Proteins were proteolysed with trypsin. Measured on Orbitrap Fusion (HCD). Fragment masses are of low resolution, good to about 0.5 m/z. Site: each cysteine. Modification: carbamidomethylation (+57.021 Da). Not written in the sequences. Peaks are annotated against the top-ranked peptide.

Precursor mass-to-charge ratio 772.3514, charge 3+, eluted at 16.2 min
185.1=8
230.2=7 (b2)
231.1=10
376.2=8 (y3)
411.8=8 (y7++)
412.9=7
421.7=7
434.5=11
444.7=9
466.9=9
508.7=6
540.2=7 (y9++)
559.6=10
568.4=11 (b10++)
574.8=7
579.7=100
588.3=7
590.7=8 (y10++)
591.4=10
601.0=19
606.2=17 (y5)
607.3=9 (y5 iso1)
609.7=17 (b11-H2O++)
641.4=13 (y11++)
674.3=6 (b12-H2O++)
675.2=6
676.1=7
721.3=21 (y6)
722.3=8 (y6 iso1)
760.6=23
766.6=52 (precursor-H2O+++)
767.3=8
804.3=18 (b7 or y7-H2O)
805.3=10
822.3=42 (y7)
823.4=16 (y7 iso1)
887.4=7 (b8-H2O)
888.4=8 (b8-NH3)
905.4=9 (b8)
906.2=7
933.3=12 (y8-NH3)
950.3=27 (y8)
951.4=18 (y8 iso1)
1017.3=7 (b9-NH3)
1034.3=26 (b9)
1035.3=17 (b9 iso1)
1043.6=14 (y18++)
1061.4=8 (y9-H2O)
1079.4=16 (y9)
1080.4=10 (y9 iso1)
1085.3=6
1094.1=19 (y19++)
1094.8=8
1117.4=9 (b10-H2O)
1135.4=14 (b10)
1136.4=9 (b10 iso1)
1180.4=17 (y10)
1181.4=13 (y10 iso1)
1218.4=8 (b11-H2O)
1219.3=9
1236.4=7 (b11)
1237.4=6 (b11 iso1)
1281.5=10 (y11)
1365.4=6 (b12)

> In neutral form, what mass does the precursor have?
2314.032 Da, i.e. (m/z − 1.00728) × 3.

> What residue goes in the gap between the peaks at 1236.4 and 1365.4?
Difference 129.0, in line with glutamate (E) (residue mass 129.0).

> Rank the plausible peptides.
KTDENSETETTEQTDTETKK [99%]

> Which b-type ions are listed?
b2, b8, b9, b10, b11 and b12.

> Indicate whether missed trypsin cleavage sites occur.
2 skipped, after K1 and K19.

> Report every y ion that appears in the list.
y3, y5, y6, y7, y8, y9, y10, y11, y18 and y19.